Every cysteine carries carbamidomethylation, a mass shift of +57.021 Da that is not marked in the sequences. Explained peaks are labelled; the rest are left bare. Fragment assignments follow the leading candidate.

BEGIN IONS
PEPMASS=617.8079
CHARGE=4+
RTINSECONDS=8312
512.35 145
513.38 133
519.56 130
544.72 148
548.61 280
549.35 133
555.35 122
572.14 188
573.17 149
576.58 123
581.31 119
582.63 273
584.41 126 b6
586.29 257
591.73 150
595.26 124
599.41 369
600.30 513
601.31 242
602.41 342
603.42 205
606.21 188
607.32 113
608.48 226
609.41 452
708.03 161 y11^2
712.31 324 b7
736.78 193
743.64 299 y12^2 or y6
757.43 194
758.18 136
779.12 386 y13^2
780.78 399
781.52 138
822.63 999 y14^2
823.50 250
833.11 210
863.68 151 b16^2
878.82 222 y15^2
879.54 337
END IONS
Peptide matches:
- KAEALAQISAAFEDLEQALQQR plus a calcium ion in place of two protons (+37.947 Da), site not determined (prob. 0.40)
- anything else (prob. 0.60)
Neutral mass: 2467.202 Da

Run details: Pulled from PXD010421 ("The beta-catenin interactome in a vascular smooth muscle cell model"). Sampled organism(s): Rattus norvegicus. The sample: strain: A10 (ATCC CRL-1476); material: aortic vascular smooth muscle cells; medium: high glucose DMEM with 10% fetal bovine serum; treatment: rabbit serum control pull-down; extract: immunoprecipitate eluate. Proteins were proteolysed with trypsin. The spectra come from LTQ Orbitrap Elite, and fragmentation was by CID. Fragment masses are of low resolution, good to about 0.5 m/z.